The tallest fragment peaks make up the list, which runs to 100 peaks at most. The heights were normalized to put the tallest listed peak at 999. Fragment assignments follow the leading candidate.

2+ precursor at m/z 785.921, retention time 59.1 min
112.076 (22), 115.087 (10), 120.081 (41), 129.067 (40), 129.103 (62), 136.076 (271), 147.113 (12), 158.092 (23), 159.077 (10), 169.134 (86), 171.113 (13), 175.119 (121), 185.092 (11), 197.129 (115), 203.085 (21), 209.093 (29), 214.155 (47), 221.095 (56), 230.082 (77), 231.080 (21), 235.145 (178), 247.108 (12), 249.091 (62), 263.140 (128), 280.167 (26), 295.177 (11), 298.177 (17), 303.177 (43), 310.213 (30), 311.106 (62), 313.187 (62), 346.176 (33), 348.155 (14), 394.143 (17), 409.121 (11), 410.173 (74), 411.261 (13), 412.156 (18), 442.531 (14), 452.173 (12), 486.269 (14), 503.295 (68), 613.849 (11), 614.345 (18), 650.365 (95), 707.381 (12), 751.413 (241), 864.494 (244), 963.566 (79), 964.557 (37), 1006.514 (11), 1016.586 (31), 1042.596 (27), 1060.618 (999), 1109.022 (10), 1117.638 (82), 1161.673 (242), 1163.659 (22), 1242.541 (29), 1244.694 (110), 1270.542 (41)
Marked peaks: 120.081 [Imm-F], 136.076 [Imm-Y], 158.092 [y1-NH3], 159.077 [int(GT)], 169.134 [int(PV-CO)], 171.113 [int(GL)], 175.119 [y1], 197.129 [int(PV)], 221.095 [int(M[+15.9949]T-CO)], 231.080 [int(M[+15.9949]T-H2O)], 235.145 [a2], 249.091 [int(M[+15.9949]T)], 263.140 [b2], 280.167 [int(TPV-H2O)], 298.177 [int(TPV)], 310.213 [int(PVI)], 311.106 [int(YM[+15.9949])], 346.176 [b3-CH4SO], 394.143 [int(YM[+15.9949]T-H2O)], 410.173 [b3], 411.261 [int(TPVI)], 412.156 [int(YM[+15.9949]T)], 486.269 [y5-NH3], 503.295 [y5], 650.365 [y6], 751.413 [y7], 864.494 [y8], 963.566 [y9], 1060.618 [y10], 1161.673 [y11]
Rank 1: VYM[+15.9949]TPVITFGTGLR
Confidence in the match: secure
Elemental formula: C72H115N17O20S
Monoisotopic mass: 1569.8225 Da
Share of listed intensity explained: 78%
Bonds covered: 9 of 13
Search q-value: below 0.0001

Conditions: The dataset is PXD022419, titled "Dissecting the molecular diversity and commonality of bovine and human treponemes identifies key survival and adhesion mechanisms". Digested with trypsin. MS instrument: Q Exactive.